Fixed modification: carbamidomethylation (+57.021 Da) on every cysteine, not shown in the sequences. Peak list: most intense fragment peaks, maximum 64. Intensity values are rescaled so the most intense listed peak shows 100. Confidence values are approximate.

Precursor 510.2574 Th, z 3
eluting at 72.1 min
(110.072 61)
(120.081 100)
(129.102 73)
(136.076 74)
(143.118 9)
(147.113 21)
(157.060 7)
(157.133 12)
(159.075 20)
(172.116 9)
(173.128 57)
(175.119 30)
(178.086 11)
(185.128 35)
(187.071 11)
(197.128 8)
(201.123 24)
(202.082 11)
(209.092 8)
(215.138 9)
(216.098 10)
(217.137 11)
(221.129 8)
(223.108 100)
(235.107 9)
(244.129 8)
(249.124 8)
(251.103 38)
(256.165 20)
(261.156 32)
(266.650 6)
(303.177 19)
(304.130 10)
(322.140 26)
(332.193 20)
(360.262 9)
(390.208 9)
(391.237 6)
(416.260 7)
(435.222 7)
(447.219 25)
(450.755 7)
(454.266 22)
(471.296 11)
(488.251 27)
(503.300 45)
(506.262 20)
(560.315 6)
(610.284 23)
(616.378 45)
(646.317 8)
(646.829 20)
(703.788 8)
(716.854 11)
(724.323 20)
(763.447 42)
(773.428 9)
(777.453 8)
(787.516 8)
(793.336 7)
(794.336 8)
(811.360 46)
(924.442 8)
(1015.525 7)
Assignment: SYALAVLSNYDANK
Estimated probability: 99%
Also possible: none
Molecular formula: C68H105N17O23 | Matched intensity: 43% | Backbone bonds with an ion: 12 of 13 | Organism: Homo sapiens | Measured neutral mass: 1527.750 Da | Stretches of unproven order: S1-Y2
Marked peaks:
y(1): 147.11
y(2): 261.16
y(3): 332.19
y(4): 447.22
y(5): 610.28
y(6): 724.32
y(7): 811.36
y(8): 924.44
b(2): 251.10
b(3): 322.14
b(4): 435.22
b(5): 506.26
y(1)-H2O: 129.10
y(2)-NH3: 244.13
y(7)-NH3: 794.34
b(3)-H2O: 304.13
b(5)-H2O: 488.25
a(2): 223.11
int ALA: 256.17
Imm-Y: 136.08

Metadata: Origin (species): Homo sapiens. Sample conditions: material: cells; genotype: EGFR Y998A; extract: EGFR immunoprecipitate; method: AP-MS, Q Exactive. The peptide ions were fragmented by HCD.